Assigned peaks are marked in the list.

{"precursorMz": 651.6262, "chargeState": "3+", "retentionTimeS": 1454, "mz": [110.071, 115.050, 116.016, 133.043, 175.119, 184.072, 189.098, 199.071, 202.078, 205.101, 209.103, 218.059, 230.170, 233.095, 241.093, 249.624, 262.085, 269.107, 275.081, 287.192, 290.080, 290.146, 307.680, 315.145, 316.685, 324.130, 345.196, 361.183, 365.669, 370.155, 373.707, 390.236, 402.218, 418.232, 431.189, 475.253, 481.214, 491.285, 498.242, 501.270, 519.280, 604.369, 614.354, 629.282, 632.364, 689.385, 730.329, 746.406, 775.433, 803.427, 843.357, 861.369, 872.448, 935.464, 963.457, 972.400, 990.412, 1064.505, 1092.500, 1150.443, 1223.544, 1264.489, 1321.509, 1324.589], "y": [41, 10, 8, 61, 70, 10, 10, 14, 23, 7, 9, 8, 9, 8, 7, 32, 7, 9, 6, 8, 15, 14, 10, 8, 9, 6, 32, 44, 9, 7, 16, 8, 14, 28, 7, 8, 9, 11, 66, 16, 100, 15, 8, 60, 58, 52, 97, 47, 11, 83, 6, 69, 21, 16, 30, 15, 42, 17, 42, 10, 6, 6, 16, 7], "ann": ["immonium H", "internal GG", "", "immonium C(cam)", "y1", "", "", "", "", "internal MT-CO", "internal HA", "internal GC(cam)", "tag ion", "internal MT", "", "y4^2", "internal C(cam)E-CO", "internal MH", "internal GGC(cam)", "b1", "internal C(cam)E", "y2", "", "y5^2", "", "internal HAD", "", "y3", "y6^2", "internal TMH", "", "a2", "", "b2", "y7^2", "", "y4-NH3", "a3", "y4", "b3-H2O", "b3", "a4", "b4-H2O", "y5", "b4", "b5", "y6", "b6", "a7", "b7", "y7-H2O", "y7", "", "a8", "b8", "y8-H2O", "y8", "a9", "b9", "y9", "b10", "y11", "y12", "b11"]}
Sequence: (tmt)-GMTLGGGC(cam)EMTMHADR, probability 99%
Elemental formula: C74[13C]4H130N23[15N]O26S4; Cleavages seen: 15 of 15; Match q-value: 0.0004; Cleavage: one end was not made by the enzyme; Residues the ladder does not order: none

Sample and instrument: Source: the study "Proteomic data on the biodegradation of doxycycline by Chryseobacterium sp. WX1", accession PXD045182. Organism of origin: Chryseobacterium sp. P567. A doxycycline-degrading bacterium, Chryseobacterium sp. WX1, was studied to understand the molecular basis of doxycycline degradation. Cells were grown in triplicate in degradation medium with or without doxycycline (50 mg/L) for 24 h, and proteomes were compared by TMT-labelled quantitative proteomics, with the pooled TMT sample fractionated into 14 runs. Sample details: strain: WX1; material: cells; time: 24 h; medium: doxycycline degradation medium. Cleaved with trypsin. Instrument and fragmentation method: Orbitrap Exploris 480, HCD.